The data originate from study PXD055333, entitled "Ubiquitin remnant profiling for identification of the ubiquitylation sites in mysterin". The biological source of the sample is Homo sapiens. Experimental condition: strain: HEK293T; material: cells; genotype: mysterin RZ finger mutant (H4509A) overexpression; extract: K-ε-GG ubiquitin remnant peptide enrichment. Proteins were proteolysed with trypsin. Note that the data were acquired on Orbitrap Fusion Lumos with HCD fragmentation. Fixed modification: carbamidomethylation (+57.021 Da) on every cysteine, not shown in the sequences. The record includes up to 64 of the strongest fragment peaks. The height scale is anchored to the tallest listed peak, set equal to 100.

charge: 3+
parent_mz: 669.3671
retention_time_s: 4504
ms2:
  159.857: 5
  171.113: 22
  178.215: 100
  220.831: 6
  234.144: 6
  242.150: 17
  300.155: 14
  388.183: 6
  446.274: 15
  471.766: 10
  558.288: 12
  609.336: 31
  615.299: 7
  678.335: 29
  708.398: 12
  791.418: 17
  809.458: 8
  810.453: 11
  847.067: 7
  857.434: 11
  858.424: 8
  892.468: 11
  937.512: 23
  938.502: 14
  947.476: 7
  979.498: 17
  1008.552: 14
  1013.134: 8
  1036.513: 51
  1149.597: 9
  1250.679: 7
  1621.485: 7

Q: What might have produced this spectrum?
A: GIALQLCK(+114.04)AGATVYITGR
P(correct): 0.99

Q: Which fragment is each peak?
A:
  171.113 b(2)
  242.150 b(3)
  446.274 y(4)
  609.336 y(5)
  708.398 y(6)
  809.458 y(7)
  937.512 y(9)
  1008.552 y(10)
  1250.679 y(11)